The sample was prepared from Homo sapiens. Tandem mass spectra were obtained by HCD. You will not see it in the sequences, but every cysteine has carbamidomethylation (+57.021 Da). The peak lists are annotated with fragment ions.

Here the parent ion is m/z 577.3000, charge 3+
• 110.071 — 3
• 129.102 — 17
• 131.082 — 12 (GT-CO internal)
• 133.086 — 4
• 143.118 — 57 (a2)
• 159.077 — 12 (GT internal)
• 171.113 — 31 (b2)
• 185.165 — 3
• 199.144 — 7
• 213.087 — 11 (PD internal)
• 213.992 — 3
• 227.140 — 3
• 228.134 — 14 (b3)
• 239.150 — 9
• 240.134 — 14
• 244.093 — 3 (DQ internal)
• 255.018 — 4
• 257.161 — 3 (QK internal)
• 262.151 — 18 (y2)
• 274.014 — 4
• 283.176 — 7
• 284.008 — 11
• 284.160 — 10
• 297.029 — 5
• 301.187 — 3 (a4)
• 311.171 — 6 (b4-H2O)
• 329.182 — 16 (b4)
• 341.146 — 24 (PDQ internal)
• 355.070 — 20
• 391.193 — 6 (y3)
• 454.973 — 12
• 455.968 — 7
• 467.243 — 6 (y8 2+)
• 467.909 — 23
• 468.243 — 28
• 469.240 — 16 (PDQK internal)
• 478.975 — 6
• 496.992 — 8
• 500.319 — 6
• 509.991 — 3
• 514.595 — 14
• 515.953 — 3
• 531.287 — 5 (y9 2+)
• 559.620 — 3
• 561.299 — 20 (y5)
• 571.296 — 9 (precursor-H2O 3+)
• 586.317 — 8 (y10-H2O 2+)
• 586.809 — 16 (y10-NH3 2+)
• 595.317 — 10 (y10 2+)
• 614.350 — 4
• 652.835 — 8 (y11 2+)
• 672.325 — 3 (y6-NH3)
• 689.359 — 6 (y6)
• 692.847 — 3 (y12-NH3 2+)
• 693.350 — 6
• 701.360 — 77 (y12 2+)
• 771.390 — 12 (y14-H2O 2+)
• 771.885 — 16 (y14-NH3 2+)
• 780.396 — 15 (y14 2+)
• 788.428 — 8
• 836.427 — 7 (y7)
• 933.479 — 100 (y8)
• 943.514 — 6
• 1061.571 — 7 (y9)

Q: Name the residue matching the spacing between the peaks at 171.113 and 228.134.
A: Gap: 57.021 | Match: glycine (G) | Residue mass: 57.021

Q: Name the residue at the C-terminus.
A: Arginine [R].

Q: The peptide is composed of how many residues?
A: 16 residues long.

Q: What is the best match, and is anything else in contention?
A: GLGTPDQKPFQGLESR
Reliability: very strong
Alternative assignments: nothing close

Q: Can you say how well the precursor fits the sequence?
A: The calculated m/z equals 577.3004; accordingly, the error equals -0.8 ppm.